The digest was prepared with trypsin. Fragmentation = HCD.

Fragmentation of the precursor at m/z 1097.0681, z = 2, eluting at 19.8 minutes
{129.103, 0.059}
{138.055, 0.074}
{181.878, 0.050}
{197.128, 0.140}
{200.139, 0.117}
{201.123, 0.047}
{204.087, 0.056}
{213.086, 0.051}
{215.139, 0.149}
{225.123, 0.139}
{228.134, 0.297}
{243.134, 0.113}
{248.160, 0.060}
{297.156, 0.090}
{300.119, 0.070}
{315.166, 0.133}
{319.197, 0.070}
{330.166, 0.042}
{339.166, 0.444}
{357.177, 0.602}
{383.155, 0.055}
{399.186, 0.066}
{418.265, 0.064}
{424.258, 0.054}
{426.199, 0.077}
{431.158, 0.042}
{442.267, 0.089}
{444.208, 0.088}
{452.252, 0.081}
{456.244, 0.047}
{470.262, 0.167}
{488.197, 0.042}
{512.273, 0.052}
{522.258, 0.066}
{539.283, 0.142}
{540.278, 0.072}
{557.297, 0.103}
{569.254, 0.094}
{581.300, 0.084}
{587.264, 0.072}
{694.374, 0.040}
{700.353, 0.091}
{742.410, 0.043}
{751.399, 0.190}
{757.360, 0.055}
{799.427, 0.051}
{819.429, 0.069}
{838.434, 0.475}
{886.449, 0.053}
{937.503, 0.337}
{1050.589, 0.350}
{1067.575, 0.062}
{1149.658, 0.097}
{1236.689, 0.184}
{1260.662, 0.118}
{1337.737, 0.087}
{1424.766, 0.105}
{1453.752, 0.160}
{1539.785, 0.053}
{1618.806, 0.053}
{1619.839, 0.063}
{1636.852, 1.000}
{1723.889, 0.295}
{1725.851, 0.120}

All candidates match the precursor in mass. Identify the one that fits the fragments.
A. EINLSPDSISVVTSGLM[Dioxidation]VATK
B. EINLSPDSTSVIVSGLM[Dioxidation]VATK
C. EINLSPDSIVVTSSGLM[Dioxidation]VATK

B; EINLSPDSTSVIVSGLM[Dioxidation]VATK.

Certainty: 0.90
Marked peaks: y1-H2O+ (129.103); int(IN-CO) (200.139); int(LS) (201.123); int(PD) (213.086); a2+ (215.139); b2-H2O+ (225.123); int(IN) (228.134); b2+ (243.134); y2+ (248.160); int(NLS-H2O) (297.156); int(SPD) (300.119); int(NLS) (315.166); y3+ (319.197); b3-H2O+ (339.166); b3+ (357.177); y4+ (418.265); a4+ (442.267); b4-H2O+ (452.252); b4+ (470.262); int(PDSTS) (488.197); b5-H2O+ (539.283); b5+ (557.297); y5+ (581.300); int(PDSTSV) (587.264); y6+ (694.374); y7+ (751.399); y8+ (838.434); y9+ (937.503); y10+ (1050.589); y11+ (1149.658); y12+ (1236.689); y13+ (1337.737); y14+ (1424.766); y15+ (1539.785); y16-NH3+ (1619.839); y16+ (1636.852); y17+ (1723.889)